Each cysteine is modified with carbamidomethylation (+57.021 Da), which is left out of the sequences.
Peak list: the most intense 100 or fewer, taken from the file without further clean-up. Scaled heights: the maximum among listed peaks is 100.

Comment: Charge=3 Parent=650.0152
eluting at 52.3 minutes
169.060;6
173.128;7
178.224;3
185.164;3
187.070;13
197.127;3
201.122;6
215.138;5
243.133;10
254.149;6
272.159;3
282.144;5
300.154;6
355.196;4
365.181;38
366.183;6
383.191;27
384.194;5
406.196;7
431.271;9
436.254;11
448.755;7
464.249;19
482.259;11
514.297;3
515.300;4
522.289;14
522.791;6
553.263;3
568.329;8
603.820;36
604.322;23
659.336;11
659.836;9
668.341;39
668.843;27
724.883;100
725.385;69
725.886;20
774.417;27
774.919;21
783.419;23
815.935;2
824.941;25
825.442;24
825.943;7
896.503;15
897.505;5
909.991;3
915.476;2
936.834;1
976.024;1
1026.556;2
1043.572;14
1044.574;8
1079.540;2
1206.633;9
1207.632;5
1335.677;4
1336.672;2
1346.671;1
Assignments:
ion	m/z
y(4)	431.271
y(5)	568.329
y(7)	783.419
y(8)	896.503
y(8)++	448.755
y(9)	1043.572
y(9)++	522.289
y(10)	1206.633
y(10)++	603.820
y(11)	1335.677
y(11)++	668.341
y(12)++	724.883
y(13)++	774.417
y(14)++	824.941
y(16)++	909.991
b(2)	187.070
b(3)	300.154
y(11)-H2O++	659.336
y(14)-H2O++	815.935
b(2)-H2O	169.060
b(3)-H2O	282.144
b(4)-H2O	383.191
b(5)-H2O	482.259
a(3)	272.159
int TV-CO	173.128
int LT-H2O	197.127
int TV	201.122
int LT	215.138
int LE	243.133
int LEY	406.196
int LEYF	553.263
b(4)-H2O M+1	384.194
y(9)++ M+1	522.791
y(10)++ M+1	604.322
y(11)-H2O++ M+1	659.836
y(11)++ M+1	668.843
y(12)++ M+1	725.385
y(12)++ M+2	725.886
y(13)++ M+1	774.919
y(14)++ M+1	825.442
y(14)++ M+2	825.943
y(8) M+1	897.505
y(9) M+1	1044.574
y(10) M+1	1207.632
y(11) M+1	1336.672
Putative IDs: {"EGLTVLEYFINTHGARK": "confident"}
Mods: none | Elemental formula: C88H138N24O26 | Theoretical neutral mass: 1947.0214 Da | Mass error: +1.2 ppm | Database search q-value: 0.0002 | Precursor neutral mass: 1947.024 Da

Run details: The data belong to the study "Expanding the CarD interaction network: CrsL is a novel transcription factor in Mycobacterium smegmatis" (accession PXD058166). Derived from Mycolicibacterium smegmatis. Experimental condition: material: cells; genotype: CarD-FLAG; treatment: anhydrotetracycline induction; dose: 1 ng/mL anhydrotetracycline; time: exponential phase (6 h); medium: Middlebrook 7H9 with 0.2% glycerol and 0.05% Tween 80; extract: anti-FLAG immunoprecipitation eluate. Protein digestion was performed with trypsin. The fragmentation method was HCD, and the measurements were made on Orbitrap Fusion Lumos.